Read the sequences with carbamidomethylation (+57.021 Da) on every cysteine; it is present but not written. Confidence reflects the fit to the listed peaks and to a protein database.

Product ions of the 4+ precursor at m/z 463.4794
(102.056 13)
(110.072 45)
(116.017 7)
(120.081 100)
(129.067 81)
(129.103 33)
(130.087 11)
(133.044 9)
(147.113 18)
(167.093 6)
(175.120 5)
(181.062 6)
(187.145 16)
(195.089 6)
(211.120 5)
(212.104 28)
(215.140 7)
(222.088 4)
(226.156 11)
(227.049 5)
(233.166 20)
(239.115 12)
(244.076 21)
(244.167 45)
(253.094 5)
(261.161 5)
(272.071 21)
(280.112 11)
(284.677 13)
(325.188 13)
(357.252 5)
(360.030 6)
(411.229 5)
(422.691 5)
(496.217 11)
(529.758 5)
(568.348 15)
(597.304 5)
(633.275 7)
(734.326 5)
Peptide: ECFLTHKDDHPNLPK (fairly confident, 90%)
PTMs: only the fixed ones; Stretches of unproven order: E1-H10, P11-N12
Peak identities: a1 at 102.06, imm(H) at 110.07, imm(F) at 120.08, y1-H2O at 129.10, y1-NH3 at 130.09, imm(C(cam)) at 133.04, y1 at 147.11, internal-LT-CO at 187.15, internal-TH-CO at 211.12, internal-PN at 212.10, internal-LT at 215.14, y2-H2O at 226.16, internal-FL-CO at 233.17, internal-TH at 239.12, y2 at 244.17, internal-DH at 253.09, internal-FL at 261.16, b2-H2O at 272.07, y5^2 at 284.68, internal-PNL at 325.19, y3 at 357.25, internal-HKDD at 496.22, y5 at 568.35, b5-H2O at 633.28

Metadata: Organism of origin: Equus caballus. The sample: material: synovial fluid; extract: native (no depletion). Enzyme used for proteolysis: trypsin. The instrument in this experiment was Q Exactive.